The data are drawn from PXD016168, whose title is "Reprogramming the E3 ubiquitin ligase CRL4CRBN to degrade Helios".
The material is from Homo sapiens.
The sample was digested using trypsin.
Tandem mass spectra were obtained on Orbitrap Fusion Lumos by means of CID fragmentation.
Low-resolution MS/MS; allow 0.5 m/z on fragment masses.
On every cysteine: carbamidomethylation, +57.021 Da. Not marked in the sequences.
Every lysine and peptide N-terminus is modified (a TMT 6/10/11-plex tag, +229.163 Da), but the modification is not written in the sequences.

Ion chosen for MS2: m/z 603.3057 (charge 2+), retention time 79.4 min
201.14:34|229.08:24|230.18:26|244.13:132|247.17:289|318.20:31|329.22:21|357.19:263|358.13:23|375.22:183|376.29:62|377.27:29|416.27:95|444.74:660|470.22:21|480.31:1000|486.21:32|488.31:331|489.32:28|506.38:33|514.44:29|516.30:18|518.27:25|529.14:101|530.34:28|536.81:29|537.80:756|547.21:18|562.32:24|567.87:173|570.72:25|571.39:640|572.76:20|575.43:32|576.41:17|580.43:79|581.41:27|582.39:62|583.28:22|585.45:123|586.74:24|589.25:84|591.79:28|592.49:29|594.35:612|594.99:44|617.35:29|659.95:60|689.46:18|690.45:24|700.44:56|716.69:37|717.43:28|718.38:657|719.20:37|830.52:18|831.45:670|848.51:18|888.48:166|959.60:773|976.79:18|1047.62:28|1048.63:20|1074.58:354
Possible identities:
1. QCAELGADI	very high, 99%
Elemental formula: C47[13C]4H85N12[15N]O18S
Calculated mass: 1204.5961 Da
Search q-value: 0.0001
Organism: Homo sapiens
Neutral mass: 1204.597 Da
Marked peaks:
247.17  y2
318.20  y3
375.22  y4
488.31  y5
617.35  y6
518.27  b2
589.25  b3
718.38  b4
831.45  b5
888.48  b6
959.60  b7
1074.58  b8
229.08  y2-H2O
230.18  y2-NH3
357.19  y4-H2O
470.22  y5-H2O
571.39  b3-H2O
700.44  b4-H2O
594.35  p-H2O 2+
376.29  y4 isotope
489.32  y5 isotope
719.20  b4 isotope